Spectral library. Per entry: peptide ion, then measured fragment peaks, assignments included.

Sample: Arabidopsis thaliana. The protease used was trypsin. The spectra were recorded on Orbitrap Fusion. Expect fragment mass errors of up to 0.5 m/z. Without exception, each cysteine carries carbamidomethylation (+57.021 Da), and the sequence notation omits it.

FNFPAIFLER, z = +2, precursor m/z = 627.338
120.2 33
129.1 14
136.1 22
159.1 16
175.1 22 y1
185.2 15
201.2 23
217.2 42
245.2 15
262.1 91 b2
263.2 13
284.3 14
302.2 7
316.2 11
364.2 9
371.2 7
372.3 8
385.4 8
401.3 9
409.2 15 b3
423.4 35 y7 2+
462.4 9
486.5 10
497.0 25 y8 2+
515.4 12
516.4 11
517.7 30
550.3 11
558.4 12
564.3 22 y4
618.6 14 precursor-H2O 2+
621.5 14
671.4 13
677.5 14 y5
718.6 11
727.7 13
748.5 19 y6
749.5 11 y6 M+1
776.2 58
777.0 12
826.7 19
833.4 10
845.5 100 y7
846.6 48 y7 M+1
880.6 11
881.5 8
905.7 6
907.6 4
980.6 9
992.6 25 y8
993.7 24
994.6 7
1019.7 3
1028.8 6
1030.6 3
1035.8 3
1036.6 3
1041.5 3
1106.7 7 y9
1107.7 7
1122.8 5
1123.8 6
1135.7 3
1154.8 2
Probability correct: 99%

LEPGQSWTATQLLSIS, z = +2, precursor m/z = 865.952
129.1 22
136.2 20
173.2 37
175.2 18
199.3 21
201.1 58
219.2 36 y2
229.2 36
243.2 43 b2
263.1 38
296.2 34
345.3 27
373.3 17
376.2 37
525.3 43 b5
526.4 19 b5 M+1
527.4 33
536.0 62
591.5 24
592.5 21
601.3 20
636.1 22
638.1 22
639.4 23
656.7 21
657.5 36
717.9 23
752.6 18
766.4 20
780.3 19 b7-H2O
798.4 36 b7
810.1 20
849.2 22
857.6 25
878.6 23
940.6 22
941.5 21
957.6 34
958.6 22
970.6 25 b9
976.8 25
1026.6 21
1067.1 21
1070.6 32
1071.6 33 b10
1075.9 100
1076.7 52
1111.3 40
1112.5 41
1113.5 45
1181.6 23 b11-H2O
1199.6 50 b11
1200.6 40 b11 M+1
1226.6 25
1227.7 28
1252.6 20
1253.7 21
1291.8 19
1312.7 35 b12
1313.8 29 b12 M+1
1358.8 39
1359.7 23
1494.9 20 b14-H2O
1495.8 23 b14-NH3
Probability correct: 99%